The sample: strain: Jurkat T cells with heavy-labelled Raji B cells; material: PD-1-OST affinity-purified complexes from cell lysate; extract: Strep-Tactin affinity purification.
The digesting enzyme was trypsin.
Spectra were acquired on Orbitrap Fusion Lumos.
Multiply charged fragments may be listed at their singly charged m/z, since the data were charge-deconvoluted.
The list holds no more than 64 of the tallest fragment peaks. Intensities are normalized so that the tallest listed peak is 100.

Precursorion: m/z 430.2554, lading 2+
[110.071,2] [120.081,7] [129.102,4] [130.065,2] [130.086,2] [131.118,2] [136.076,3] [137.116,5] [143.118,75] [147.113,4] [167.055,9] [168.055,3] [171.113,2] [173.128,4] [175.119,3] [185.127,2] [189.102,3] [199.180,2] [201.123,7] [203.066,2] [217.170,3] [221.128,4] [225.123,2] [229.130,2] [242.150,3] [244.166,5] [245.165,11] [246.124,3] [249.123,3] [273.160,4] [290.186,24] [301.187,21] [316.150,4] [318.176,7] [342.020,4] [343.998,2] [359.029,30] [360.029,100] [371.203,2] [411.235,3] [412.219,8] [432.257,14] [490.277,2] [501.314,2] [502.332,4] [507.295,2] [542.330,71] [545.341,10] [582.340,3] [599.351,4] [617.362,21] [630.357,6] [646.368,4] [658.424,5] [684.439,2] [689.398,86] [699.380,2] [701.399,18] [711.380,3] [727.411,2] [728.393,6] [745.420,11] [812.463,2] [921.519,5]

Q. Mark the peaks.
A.
| m/z | ion |
|---|---|
| 689.398 | y6 |
| 143.118 | a1 |
| 542.330 | y5 |
| 290.186 | a2 |
| 301.187 | y3 |
| 412.219 | y4-NH3 |
| 120.081 | imm(F) |
| 244.166 | y2 |
| 147.113 | y1 |
| 129.102 | y1-H2O |
| 411.235 | y4-H2O |
| 242.150 | internal-LQ |
| 171.113 | b1 |
| 130.086 | y1-NH3 |

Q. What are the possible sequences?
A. (+57.02)-LFLQGPK
Estimated confidence: 85%

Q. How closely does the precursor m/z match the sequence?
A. m/z (calc) = 430.2554; error = -0.1 ppm.

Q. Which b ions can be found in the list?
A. b1.

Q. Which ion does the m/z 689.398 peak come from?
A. The peak at m/z 689.398 is y6: the last 6 residues (FLQGPK), charge 1+.

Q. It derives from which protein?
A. Pyruvate carboxylase, mitochondrial (PC, P11498), residues 1037 to 1043.